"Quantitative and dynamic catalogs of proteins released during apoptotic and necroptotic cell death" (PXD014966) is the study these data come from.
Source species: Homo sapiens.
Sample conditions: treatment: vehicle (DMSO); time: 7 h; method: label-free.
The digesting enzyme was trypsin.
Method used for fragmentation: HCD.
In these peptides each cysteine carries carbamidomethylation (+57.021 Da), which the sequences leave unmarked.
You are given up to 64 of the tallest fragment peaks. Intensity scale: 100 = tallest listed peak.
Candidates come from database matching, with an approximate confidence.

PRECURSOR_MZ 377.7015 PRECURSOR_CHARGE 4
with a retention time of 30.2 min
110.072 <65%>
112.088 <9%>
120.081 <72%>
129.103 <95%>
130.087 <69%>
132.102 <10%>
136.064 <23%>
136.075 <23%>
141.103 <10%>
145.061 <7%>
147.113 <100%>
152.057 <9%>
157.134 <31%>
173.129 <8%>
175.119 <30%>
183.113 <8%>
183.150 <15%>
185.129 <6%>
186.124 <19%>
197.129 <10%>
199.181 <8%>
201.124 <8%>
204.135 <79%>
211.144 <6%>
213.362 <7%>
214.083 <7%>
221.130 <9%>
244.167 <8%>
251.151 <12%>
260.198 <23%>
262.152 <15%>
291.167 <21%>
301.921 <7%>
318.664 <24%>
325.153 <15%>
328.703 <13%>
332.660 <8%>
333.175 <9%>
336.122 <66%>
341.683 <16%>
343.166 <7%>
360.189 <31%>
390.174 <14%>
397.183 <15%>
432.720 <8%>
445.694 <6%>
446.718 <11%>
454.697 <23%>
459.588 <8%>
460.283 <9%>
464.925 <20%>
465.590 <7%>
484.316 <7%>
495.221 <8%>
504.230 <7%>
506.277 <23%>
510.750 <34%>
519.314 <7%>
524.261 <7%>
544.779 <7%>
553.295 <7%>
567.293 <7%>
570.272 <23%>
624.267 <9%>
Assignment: N[Deamidated]GERPSHEVQIIK [good]
Chemical formula: C64H106N20O22
Mass error: -1.4 ppm
Matched intensity: 35%
Neutral mass: 1506.777 Da
Order not shown by the fragments: G2-H7, Q10-I11
Labelled peaks: {"147.113": "y1", "129.103": "y1-H2O", "130.087": "y1-NH3", "110.072": "imm(H)", "260.198": "y2", "454.697": "b8(2+)", "464.925": "y12(3+)", "390.174": "b7(2+)", "112.088": "imm(R-NH3)", "495.221": "b9-H2O(2+)", "504.230": "b9(2+)", "484.316": "y4-NH3", "145.061": "a2", "445.694": "b8-H2O(2+)"}